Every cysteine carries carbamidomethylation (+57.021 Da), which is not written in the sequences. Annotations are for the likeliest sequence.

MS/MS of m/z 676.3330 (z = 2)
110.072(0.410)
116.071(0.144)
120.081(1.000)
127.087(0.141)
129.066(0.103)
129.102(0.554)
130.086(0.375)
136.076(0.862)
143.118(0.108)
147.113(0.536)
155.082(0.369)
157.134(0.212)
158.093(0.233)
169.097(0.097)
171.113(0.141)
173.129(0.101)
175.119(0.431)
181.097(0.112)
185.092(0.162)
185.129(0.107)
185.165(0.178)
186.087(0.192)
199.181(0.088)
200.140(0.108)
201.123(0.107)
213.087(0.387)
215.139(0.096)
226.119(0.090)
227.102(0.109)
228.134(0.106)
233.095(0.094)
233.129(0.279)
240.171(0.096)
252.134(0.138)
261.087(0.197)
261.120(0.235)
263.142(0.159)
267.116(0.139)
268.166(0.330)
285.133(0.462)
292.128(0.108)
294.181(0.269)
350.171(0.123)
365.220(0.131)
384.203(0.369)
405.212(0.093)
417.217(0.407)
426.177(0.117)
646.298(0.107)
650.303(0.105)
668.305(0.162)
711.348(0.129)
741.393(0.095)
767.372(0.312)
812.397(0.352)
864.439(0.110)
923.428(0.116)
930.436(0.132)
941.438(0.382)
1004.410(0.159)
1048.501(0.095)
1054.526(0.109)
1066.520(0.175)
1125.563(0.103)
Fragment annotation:
- 175.119: y(1) +R
- 711.348: y(5)
- 812.397: y(6) +T
- 941.438: y(7) +E
- 1054.526: y(8) +L
- 1125.563: y(9) +A
- 227.102: b(2) +EP
- 158.093: y(1)-17
- 923.428: y(7)-18
- 136.076: imm. Y
Suggested sequence: EPALETYEIMR, probability 0.99
PTMs: none; Chemical formula: C59H94N14O20S; Monoisotopic mass: 1350.6490 Da; Explained intensity: 20%; Bonds covered: 6 of 10; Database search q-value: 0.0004; Observed mass: 1350.651 Da; Order taken from the database: E1-P2, Y7-M10

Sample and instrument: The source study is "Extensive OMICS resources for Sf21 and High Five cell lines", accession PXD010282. Species in the dataset: Spodoptera frugiperda and Trichoplusia ni. Sample details: strain: Sf21; material: cells; extract: tryptic peptides, high pH reversed-phase prefractionated; method: MaxQuant Andromeda peak list, HCD FTMS. Proteins were cut into peptides with trypsin. Multiply charged fragments may be listed at their singly charged m/z, since the data were charge-deconvoluted.